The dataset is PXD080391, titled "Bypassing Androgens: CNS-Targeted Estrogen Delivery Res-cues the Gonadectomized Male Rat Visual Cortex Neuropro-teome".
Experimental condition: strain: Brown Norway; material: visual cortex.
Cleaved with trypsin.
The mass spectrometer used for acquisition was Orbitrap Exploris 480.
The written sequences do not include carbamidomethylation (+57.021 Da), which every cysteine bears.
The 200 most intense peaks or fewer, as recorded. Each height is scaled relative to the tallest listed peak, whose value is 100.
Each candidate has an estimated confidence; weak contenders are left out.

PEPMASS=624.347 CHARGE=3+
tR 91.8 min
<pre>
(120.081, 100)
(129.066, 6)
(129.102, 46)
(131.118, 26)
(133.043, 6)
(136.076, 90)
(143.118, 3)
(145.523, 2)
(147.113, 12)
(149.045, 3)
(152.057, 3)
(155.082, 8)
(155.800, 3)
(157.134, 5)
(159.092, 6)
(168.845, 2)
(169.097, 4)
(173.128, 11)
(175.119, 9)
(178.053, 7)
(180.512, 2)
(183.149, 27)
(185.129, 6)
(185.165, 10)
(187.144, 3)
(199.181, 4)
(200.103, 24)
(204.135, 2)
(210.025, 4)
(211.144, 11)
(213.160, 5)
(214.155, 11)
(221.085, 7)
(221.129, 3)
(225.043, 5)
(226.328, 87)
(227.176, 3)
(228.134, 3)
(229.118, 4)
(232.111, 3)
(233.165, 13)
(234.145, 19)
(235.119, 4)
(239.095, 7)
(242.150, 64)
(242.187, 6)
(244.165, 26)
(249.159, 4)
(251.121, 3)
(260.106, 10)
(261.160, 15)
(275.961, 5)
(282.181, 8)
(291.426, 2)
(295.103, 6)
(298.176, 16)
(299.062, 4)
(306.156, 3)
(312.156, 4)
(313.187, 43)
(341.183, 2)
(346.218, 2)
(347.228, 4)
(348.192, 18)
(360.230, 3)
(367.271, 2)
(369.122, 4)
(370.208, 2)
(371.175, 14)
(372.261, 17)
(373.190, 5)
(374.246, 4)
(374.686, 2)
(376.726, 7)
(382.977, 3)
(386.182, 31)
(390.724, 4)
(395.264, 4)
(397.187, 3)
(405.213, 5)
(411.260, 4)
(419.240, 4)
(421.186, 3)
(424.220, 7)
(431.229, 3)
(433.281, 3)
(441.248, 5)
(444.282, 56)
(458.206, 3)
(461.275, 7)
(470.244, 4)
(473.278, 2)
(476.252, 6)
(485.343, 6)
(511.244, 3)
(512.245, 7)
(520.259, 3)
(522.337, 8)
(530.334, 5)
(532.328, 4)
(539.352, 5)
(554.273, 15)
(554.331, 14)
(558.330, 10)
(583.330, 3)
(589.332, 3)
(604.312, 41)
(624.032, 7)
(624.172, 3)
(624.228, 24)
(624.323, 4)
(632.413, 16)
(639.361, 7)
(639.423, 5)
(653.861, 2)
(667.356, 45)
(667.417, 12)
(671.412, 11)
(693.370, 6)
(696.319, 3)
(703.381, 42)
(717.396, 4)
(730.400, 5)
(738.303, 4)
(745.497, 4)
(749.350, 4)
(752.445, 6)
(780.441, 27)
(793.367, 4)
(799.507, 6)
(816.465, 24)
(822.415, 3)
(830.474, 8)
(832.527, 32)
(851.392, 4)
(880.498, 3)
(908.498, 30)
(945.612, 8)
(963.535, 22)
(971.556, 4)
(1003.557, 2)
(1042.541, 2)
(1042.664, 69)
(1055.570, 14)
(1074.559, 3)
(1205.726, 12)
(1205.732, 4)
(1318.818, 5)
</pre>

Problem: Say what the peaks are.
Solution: 120.081 -> F immonium, 129.102 -> y1-18, 133.043 -> C(cam) immonium, 147.113 -> y1, 221.129 -> a2, 234.145 -> y2, 282.181 -> int(PAL), 298.176 -> int(PLS), 306.156 -> int(HPA), 347.228 -> y3, 360.230 -> int(FLV), 371.175 -> int(CPL), 373.190 -> int(LVC), 386.182 -> b3, 390.724 -> b7^2, 395.264 -> int(PALL), 419.240 -> int(HPAL), 444.282 -> y4, 458.206 -> int(CPLS), 470.244 -> int(LVCP), 520.259 -> int(FLVC), 554.273 -> b5, 604.312 -> y5, 639.361 -> a6, 667.356 -> b6, 703.381 -> y6, 752.445 -> a7, 780.441 -> b7, 816.465 -> y7, 880.498 -> a8, 908.498 -> b8, 963.535 -> y8, 1055.570 -> b9, 1074.559 -> y9-17

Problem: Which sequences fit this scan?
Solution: TFHPALLQFLVCPLSK
Est. probability: 99%

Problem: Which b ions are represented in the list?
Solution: b3, b5, b6, b7, b8 and b9.

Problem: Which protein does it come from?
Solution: Protein preY, mitochondrial (Pyurf, Q5U1Z8), residues 47 to 62; number of other genes with the same peptide: 1.